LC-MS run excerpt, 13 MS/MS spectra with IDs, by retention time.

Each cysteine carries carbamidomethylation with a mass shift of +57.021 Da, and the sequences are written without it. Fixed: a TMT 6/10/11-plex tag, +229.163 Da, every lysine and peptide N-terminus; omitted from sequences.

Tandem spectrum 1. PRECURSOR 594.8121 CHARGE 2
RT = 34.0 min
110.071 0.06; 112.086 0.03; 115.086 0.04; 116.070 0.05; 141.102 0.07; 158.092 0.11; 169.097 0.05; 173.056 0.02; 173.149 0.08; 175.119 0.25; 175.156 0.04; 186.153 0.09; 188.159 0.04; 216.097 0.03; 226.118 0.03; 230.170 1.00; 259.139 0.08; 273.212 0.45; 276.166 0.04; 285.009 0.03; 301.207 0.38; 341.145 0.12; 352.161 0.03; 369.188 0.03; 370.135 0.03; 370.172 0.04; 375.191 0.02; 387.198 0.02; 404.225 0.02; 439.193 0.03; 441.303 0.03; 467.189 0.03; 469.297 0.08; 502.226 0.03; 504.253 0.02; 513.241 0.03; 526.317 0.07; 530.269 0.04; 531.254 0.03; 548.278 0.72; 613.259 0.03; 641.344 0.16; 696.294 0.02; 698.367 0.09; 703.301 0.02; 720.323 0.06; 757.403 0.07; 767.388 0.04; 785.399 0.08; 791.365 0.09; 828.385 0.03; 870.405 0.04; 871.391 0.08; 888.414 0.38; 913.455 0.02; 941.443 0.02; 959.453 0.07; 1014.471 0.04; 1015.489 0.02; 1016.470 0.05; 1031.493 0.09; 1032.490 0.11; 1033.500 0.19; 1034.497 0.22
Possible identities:
  APAGDGSQTR | near certain, 99%
Species: Homo sapiens
Fragment matches: 112.09: imm R-NH3, 141.10: internal PA-CO, 158.09: y1-NH3, 169.10: internal PA, 173.06: internal GD, 175.12: y1, 216.10: internal SQ, 226.12: internal PAG, 230.17: whole tag, 259.14: y2-NH3, 273.21: a1, 276.17: y2, 301.21: b1, 341.15: internal PAGD, 387.20: y3-NH3, 404.23: y3, 441.30: a3, 469.30: b3, 526.32: b4, 530.27: y5-H2O, 531.25: y5-NH3, 548.28: y5, 641.34: b5, 698.37: b6, 703.30: y7-NH3, 720.32: y7, 757.40: a7, 767.39: b7-H2O, 785.40: b7, 791.37: y8, 870.41: y9-H2O, 871.39: y9-NH3, 888.41: y9, 913.46: b8

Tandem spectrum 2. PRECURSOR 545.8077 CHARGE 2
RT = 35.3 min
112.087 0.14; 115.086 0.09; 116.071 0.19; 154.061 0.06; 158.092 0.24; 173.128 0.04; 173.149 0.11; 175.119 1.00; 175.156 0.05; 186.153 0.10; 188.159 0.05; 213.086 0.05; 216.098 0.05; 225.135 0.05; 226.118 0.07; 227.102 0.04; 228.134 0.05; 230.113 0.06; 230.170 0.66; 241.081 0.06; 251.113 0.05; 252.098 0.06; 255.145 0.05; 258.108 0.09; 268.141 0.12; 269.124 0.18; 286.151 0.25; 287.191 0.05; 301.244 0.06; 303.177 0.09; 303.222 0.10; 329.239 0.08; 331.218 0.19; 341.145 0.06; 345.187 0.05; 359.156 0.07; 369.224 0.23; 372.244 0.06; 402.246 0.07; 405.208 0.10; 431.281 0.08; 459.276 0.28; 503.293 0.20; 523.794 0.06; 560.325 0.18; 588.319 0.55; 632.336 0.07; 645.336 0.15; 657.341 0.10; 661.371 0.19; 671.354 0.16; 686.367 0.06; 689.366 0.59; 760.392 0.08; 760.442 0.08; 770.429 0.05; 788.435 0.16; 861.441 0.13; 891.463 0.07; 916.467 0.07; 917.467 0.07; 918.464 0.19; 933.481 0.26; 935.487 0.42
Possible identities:
  TQETVQR | near certain, 99%
Species: Homo sapiens
Fragment matches: 112.09: imm R-NH3, 158.09: y1-NH3, 175.12: y1, 228.13: internal VQ, 230.11: internal QE-CO, 230.17: whole tag, 258.11: internal QE, 286.15: y2-NH3, 303.18: y2, 303.22: a1, 331.22: b1, 341.15: internal QET-H2O, 359.16: internal QET, 402.25: y3, 431.28: a2, 459.28: b2, 503.29: y4, 560.33: a3, 588.32: b3, 632.34: y5, 661.37: a4, 671.35: b4-H2O, 689.37: b4, 760.39: y6, 760.44: a5, 770.43: b5-H2O, 788.44: b5

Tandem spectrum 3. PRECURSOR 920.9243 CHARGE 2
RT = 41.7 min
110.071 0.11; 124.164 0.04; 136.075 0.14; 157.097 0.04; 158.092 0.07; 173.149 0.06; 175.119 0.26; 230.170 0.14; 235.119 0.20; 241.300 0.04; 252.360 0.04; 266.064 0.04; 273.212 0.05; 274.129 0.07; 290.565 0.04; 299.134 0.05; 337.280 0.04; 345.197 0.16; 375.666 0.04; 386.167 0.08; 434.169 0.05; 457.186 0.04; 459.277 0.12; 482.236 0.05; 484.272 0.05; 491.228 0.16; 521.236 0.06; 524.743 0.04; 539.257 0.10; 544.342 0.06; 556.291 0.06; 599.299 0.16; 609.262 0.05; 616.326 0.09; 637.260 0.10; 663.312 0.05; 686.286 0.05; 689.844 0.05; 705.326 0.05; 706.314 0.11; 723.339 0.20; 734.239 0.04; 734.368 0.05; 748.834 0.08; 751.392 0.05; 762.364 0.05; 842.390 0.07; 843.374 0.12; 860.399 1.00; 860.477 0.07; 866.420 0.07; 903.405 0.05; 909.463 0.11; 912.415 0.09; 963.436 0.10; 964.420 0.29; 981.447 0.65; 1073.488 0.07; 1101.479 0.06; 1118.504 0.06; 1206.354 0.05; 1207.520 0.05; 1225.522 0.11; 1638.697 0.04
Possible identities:
  DRDYSDHPSGGSYR | near certain, 99%
Fragment matches: 110.07: imm H, 136.08: imm Y, 158.09: y1-NH3, 175.12: y1, 230.17: whole tag, 235.12: internal HP, 299.13: internal PSGG, 345.20: b1, 386.17: internal PSGGS, 482.24: y4, 484.27: b2-NH3, 539.26: y5, 599.30: b3-NH3, 609.26: y6-NH3, 616.33: b3, 705.33: y7-H2O, 706.31: y7-NH3, 723.34: y7, 748.83: y13^2, 762.36: b4-NH3, 842.39: y8-H2O, 843.37: y8-NH3, 860.40: y8, 866.42: b5, 912.42: parent-NH3^2, 963.44: b6-H2O, 964.42: b6-NH3, 981.45: b6, 1101.48: b7-NH3, 1118.50: b7, 1207.52: y11-H2O, 1225.52: y11

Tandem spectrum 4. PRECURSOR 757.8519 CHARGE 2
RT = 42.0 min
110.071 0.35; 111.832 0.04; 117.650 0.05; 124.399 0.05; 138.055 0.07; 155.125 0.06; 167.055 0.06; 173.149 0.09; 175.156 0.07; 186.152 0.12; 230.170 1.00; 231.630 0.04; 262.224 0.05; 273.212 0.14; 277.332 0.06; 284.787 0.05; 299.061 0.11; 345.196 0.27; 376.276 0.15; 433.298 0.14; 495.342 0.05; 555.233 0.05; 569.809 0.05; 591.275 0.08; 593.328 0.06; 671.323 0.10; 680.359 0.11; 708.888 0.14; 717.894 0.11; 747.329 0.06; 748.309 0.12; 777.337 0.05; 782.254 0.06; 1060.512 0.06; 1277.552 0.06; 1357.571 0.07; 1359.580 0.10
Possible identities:
  DGGCESSCGK | near certain, 99%
Species: Homo sapiens
Fragment matches: 230.17: whole tag, 345.20: b1, 376.28: y1, 433.30: y2, 593.33: y3, 680.36: y4, 748.31: b5

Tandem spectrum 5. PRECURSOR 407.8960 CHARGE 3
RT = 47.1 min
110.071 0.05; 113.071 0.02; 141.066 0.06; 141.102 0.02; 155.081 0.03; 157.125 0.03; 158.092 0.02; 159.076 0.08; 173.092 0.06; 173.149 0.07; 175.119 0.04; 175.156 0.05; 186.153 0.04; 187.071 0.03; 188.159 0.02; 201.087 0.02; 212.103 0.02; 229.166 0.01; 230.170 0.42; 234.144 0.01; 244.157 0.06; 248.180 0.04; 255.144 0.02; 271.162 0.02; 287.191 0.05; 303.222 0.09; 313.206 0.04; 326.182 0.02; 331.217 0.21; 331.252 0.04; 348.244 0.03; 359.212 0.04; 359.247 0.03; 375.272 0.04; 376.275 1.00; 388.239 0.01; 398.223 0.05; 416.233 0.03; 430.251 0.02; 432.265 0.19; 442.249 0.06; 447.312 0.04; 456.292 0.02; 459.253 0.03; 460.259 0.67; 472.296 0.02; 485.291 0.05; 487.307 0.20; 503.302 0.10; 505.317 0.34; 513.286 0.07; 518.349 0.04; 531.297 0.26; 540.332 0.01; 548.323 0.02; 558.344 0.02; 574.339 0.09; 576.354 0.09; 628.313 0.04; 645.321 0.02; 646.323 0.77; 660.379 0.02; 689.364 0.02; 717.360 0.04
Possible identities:
  TEADAEK | near certain, 98%
Species: Homo sapiens
Fragment matches: 159.08: internal AD-CO, 173.09: internal EA-CO, 187.07: internal AD, 201.09: internal EA, 230.17: whole tag, 244.16: y2-H2O^2, 303.22: a1, 331.22: b1, 359.25: y1-NH3, 376.28: y1, 432.27: a2, 442.25: b2-H2O, 460.26: b2, 487.31: y2-H2O, 503.30: a3, 505.32: y2, 513.29: b3-H2O, 531.30: b3, 558.34: y3-H2O, 576.35: y3, 628.31: b4-H2O, 646.32: b4, 689.36: a5, 717.36: b5

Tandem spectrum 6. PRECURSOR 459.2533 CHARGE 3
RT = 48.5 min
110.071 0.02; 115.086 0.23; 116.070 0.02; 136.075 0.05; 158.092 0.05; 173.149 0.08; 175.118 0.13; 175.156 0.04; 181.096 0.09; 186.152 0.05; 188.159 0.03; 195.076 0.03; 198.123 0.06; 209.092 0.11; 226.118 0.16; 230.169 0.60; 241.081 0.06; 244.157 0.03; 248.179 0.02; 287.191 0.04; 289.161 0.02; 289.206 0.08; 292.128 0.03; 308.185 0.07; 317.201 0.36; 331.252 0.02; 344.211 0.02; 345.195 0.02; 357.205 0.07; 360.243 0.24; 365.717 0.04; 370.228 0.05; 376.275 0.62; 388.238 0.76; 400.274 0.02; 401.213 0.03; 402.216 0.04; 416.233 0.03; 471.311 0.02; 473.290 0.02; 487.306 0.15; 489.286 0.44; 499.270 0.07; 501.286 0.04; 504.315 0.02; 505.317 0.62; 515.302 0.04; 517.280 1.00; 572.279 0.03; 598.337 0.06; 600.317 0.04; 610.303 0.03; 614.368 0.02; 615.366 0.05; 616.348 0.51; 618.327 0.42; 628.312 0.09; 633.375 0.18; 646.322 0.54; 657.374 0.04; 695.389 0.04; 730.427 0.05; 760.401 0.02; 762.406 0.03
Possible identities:
  SAEEPQEK | near certain, 99%
Species: Homo sapiens
Fragment matches: 198.12: internal PQ-CO, 226.12: internal PQ, 230.17: whole tag, 244.16: y2-H2O^2, 289.21: a1, 308.19: y3-H2O^2, 317.20: b1, 357.21: y4-NH3^2, 360.24: a2, 365.72: y4^2, 370.23: b2-H2O, 376.28: y1, 388.24: b2, 487.31: y2-H2O, 489.29: a3, 499.27: b3-H2O, 505.32: y2, 517.28: b3, 615.37: y3-H2O, 616.35: y3-NH3, 618.33: a4, 628.31: b4-H2O, 633.38: y3, 646.32: b4, 730.43: y4

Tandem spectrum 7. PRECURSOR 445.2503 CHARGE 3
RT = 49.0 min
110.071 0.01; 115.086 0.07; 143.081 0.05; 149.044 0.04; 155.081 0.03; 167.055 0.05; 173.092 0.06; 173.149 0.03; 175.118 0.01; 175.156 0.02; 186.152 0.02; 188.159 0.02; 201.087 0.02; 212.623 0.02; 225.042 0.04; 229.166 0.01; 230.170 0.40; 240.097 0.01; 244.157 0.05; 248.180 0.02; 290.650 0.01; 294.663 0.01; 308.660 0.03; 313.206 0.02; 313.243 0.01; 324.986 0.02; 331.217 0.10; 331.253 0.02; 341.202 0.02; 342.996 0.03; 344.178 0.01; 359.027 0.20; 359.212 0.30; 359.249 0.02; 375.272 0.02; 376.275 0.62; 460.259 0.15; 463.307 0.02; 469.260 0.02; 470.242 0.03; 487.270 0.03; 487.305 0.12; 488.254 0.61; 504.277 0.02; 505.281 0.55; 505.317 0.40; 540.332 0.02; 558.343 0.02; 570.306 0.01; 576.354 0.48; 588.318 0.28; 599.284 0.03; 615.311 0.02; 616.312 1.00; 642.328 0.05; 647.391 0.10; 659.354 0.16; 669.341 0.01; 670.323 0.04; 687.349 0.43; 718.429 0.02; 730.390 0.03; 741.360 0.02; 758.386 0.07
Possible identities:
  EEQAAAEK | near certain, 99%
Fragment matches: 115.09: internal AA-CO, 143.08: internal AA, 173.09: internal AE-CO, 201.09: internal AE, 230.17: whole tag, 244.16: y2-H2O^2, 331.22: a1, 359.21: b1, 359.25: y1-NH3, 376.28: y1, 460.26: a2, 470.24: b2-H2O, 487.31: y2-H2O, 488.25: b2, 505.32: y2, 558.34: y3-H2O, 576.35: y3, 588.32: a3, 599.28: b3-NH3, 616.31: b3, 647.39: y4, 659.35: a4, 669.34: b4-H2O, 670.32: b4-NH3, 687.35: b4, 718.43: y5, 730.39: a5, 741.36: b5-NH3, 758.39: b5

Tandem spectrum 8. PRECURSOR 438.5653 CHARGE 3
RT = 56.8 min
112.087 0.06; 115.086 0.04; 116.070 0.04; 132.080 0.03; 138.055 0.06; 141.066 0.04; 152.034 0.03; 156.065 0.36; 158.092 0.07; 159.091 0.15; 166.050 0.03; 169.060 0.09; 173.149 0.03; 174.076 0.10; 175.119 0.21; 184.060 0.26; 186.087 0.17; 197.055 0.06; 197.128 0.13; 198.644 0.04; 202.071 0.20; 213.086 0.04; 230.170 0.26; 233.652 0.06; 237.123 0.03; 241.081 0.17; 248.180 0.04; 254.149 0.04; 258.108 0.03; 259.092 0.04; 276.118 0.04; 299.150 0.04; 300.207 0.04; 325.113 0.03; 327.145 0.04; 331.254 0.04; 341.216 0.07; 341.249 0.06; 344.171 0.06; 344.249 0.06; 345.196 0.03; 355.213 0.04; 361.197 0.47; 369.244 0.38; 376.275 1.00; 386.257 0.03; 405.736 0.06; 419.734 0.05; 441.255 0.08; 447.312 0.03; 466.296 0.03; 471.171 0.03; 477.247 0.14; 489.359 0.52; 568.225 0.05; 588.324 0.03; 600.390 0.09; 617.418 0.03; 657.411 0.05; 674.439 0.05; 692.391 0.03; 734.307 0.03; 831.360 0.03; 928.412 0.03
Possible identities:
  RPPEEDWR | near certain, 99%
Species: Homo sapiens
Fragment matches: 112.09: imm R-NH3, 158.09: y1-NH3, 159.09: imm W, 175.12: y1, 230.17: whole tag, 233.65: b2-NH3^2, 344.17: y2-NH3, 355.21: b4^2, 361.20: y2, 419.73: b5^2, 466.30: b2-NH3, 471.17: internal PEED, 477.25: b6^2, 568.23: internal PPEED, 692.39: b4-NH3, 734.31: y5, 831.36: y6, 928.41: y7

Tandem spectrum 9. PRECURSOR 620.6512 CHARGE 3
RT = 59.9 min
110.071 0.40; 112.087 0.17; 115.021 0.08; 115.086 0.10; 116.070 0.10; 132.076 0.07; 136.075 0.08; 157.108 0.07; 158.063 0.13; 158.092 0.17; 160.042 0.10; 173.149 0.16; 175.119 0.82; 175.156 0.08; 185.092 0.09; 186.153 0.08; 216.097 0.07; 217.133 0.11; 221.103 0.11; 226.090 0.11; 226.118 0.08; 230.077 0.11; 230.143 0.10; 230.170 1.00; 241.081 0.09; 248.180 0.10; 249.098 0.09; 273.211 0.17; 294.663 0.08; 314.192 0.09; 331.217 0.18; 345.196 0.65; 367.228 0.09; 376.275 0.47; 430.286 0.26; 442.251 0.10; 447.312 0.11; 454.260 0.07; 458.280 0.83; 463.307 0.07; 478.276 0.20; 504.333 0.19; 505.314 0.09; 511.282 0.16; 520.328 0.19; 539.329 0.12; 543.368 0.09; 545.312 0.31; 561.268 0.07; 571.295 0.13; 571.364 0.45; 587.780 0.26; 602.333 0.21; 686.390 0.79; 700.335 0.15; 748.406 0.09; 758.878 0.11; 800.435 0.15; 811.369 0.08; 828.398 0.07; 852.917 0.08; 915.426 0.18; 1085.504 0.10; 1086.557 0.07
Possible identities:
  DLLDNQSQEEQRR | near certain, 99%
Species: Homo sapiens
Fragment matches: 112.09: imm R-NH3, 157.11: y1-H2O, 158.09: y1-NH3, 175.12: y1, 216.10: internal QS, 230.08: internal DN, 230.14: y3^2, 230.17: whole tag, 294.66: y4^2, 314.19: y2-NH3, 331.22: y2, 345.20: b1, 430.29: a2, 442.25: y3-NH3, 458.28: b2, 543.37: a3, 571.30: y4-NH3, 571.36: b3, 587.78: y9^2, 686.39: b4, 700.34: y5-NH3, 800.44: b5, 828.40: y6-NH3, 915.43: y7-NH3

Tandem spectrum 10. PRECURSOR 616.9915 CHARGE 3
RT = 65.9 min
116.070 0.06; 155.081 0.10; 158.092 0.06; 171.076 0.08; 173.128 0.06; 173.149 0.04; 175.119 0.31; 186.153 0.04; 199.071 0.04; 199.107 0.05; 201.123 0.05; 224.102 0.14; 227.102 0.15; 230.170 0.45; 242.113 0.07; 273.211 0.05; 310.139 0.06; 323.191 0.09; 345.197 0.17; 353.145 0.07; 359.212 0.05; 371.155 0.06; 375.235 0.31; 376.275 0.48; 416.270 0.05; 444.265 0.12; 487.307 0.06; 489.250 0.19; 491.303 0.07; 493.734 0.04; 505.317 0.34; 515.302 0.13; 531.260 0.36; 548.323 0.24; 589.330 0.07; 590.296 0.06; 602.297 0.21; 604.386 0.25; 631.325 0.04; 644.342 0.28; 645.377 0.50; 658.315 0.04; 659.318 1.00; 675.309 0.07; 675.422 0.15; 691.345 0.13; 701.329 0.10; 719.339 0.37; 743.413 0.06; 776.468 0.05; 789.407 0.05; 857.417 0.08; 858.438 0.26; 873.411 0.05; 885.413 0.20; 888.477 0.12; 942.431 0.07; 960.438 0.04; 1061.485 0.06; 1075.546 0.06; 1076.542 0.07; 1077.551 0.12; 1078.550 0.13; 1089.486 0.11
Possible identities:
  EGDAGPETSTAVEK | near certain, 99%
Species: Homo sapiens
Fragment matches: 230.17: whole tag, 359.21: b1, 376.28: y1, 487.31: y2-H2O, 505.32: y2, 531.26: b3, 602.30: b4, 604.39: y3, 631.33: a5, 659.32: b5, 675.42: y4, 776.47: y5, 857.42: a7, 885.41: b7
Probable co-eluting peptide: DVAEVDTVR/2 at m/z 616.84, with 175.12: y1, 375.24: y3, 444.27: b2, 515.30: b3, 589.33: y5, 644.34: b4, 743.41: b5, 789.41: y7, 858.44: b6, 888.48: y8

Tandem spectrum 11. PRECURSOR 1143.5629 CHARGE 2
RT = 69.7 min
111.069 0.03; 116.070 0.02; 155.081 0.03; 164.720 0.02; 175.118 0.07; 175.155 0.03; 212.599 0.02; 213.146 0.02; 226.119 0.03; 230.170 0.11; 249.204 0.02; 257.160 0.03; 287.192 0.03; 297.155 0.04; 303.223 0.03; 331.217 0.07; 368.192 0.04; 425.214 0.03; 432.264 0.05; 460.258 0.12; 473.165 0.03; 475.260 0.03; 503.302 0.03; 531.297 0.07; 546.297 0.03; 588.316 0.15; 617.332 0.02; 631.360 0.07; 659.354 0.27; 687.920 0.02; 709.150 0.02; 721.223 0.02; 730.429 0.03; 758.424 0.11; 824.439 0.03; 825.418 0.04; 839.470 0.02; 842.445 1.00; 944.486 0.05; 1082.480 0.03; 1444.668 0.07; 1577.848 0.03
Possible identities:
  TEAGAVGEAGGAEDPGAAAGGSVR | near certain, 99%
Species: Homo sapiens
Fragment matches: 155.08: internal PG, 175.12: y1, 226.12: internal PGA, 230.17: whole tag, 257.16: y2-NH3, 297.16: internal PGAA, 303.22: a1, 331.22: b1, 368.19: internal PGAAA, 425.21: internal PGAAAG, 432.26: a2, 460.26: b2, 475.26: y5, 503.30: a3, 531.30: b3, 546.30: y6, 588.32: b4, 617.33: y7, 631.36: a5, 659.35: b5, 730.43: a6, 758.42: b6, 824.44: y10-H2O, 825.42: y10-NH3, 842.45: y10, 944.49: b8, 1444.67: b14

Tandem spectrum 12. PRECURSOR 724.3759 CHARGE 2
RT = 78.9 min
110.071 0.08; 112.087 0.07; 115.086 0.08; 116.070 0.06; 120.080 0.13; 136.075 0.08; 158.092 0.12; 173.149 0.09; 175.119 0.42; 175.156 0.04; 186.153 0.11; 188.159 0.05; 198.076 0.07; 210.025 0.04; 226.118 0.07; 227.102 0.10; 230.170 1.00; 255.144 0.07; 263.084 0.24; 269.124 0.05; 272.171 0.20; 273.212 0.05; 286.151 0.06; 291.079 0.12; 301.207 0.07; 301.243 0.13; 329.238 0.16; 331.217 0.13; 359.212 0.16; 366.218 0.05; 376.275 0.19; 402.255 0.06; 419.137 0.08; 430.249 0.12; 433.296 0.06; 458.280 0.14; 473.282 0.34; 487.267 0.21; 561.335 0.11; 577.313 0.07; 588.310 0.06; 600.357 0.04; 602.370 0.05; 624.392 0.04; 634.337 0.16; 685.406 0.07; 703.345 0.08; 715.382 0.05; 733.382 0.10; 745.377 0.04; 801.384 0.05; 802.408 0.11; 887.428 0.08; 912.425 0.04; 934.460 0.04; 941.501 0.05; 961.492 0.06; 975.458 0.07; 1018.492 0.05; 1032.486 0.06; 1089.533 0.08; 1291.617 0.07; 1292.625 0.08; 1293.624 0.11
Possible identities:
  EAFGPEDGLQR | near certain, 99%
Species: Homo sapiens
Fragment matches: 112.09: imm R-NH3, 120.08: imm F, 158.09: y1-NH3, 175.12: y1, 230.17: whole tag, 286.15: y2-NH3, 331.22: a1, 359.21: b1, 402.26: a2, 430.25: b2, 473.28: y4, 577.31: b3, 588.31: y5, 634.34: b4, 975.46: b7, 1018.49: y9, 1032.49: b8, 1089.53: y10

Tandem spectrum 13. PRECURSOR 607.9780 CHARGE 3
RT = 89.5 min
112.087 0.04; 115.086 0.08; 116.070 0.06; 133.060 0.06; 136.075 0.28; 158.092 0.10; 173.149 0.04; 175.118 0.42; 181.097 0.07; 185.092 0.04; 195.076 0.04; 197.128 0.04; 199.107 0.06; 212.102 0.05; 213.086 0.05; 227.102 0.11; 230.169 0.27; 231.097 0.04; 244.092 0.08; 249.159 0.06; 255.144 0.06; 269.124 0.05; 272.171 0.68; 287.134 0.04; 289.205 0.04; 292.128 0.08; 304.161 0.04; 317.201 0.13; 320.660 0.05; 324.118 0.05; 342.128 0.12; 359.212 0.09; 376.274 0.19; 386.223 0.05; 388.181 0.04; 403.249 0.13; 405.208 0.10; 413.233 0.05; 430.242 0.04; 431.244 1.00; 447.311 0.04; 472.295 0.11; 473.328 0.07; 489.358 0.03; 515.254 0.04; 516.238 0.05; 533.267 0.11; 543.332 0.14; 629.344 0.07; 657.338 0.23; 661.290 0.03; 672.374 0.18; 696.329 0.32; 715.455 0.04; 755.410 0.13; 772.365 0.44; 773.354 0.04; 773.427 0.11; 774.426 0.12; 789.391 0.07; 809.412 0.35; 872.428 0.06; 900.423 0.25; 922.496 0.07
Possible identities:
  SNPEDQILYQTER | near certain, 99%
Species: Homo sapiens
Fragment matches: 112.09: imm R-NH3, 136.08: imm Y, 158.09: y1-NH3, 175.12: y1, 199.11: internal PE-CO, 212.10: internal NP, 213.09: internal TE-H2O, 227.10: internal PE, 230.17: whole tag, 231.10: internal TE, 244.09: internal DQ, 287.13: y2-NH3, 289.21: a1, 292.13: internal YQ, 304.16: y2, 317.20: b1, 324.12: internal PED-H2O, 342.13: internal PED, 388.18: y3-NH3, 403.25: a2, 405.21: y3, 413.23: b2-H2O, 431.24: b2, 515.25: y4-H2O, 516.24: y4-NH3, 533.27: y4, 629.34: a4, 657.34: b4, 696.33: y5, 772.37: b5, 809.41: y6, 872.43: a6, 900.42: b6, 922.50: y7

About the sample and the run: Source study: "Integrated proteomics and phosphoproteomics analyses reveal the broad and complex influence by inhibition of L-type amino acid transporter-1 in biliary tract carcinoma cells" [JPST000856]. The biological material was derived from Homo sapiens. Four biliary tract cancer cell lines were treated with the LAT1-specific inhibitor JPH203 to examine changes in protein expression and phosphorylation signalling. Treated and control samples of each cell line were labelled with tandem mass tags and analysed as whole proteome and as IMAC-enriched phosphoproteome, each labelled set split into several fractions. The sample: strain: KKU-055; material: biliary tract cancer cells; extract: whole proteome. Digestion protease: trypsin. Mass spectrometer: Q Exactive.